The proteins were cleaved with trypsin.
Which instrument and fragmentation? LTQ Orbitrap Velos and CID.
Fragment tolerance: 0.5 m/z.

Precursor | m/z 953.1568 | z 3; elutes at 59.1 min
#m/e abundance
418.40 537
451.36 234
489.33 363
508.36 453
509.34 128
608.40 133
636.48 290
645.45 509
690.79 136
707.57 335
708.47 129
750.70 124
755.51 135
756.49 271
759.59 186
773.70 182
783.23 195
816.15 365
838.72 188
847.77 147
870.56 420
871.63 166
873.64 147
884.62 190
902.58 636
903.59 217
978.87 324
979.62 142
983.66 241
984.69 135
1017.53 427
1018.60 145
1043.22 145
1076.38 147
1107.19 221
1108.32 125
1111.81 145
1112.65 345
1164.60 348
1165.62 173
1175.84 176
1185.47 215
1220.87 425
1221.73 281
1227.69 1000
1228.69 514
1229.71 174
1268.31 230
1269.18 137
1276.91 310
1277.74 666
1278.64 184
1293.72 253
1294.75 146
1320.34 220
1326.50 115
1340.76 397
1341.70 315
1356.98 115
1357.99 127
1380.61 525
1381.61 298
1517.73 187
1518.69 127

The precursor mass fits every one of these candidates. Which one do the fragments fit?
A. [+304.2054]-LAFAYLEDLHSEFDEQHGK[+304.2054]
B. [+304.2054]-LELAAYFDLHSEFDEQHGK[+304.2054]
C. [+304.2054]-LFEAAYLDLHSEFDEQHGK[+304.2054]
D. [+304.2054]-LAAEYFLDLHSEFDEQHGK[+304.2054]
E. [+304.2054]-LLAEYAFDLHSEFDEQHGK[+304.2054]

Final answer: A, [+304.2054]-LAFAYLEDLHSEFDEQHGK[+304.2054].

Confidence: 0.99
Fragment ions:
| m/z | ion |
|---|---|
| 418.40 | b1 |
| 451.36 | y1 |
| 489.33 | b2 |
| 508.36 | y2 |
| 509.34 | y2 13C |
| 608.40 | a3 |
| 636.48 | b3 |
| 645.45 | y3 |
| 690.79 | y9^2 |
| 707.57 | b4 |
| 708.47 | b4 13C |
| 755.51 | y4-H2O |
| 756.49 | y4-NH3 |
| 759.59 | y10^2 |
| 783.23 | b11^2 |
| 816.15 | y11^2 |
| 847.77 | b12^2 |
| 870.56 | b5 |
| 871.63 | b5 13C |
| 873.64 | y12^2 |
| 902.58 | y5 |
| 903.59 | y5 13C |
| 978.87 | b14^2 |
| 983.66 | b6 |
| 984.69 | b6 13C |
| 1017.53 | y6 |
| 1018.60 | y6 13C |
| 1043.22 | b15^2 |
| 1076.38 | y15^2 |
| 1107.19 | b16^2 |
| 1111.81 | y16^2 |
| 1112.65 | b7 |
| 1164.60 | y7 |
| 1165.62 | y7 13C |
| 1175.84 | b17^2 |
| 1185.47 | y17^2 |
| 1220.87 | y18^2 |
| 1227.69 | b8 |
| 1228.69 | b8 13C |
| 1293.72 | y8 |
| 1294.75 | y8 13C |
| 1340.76 | b9 |
| 1341.70 | b9 13C |
| 1380.61 | y9 |
| 1381.61 | y9 13C |
| 1517.73 | y10 |
| 1518.69 | y10 13C |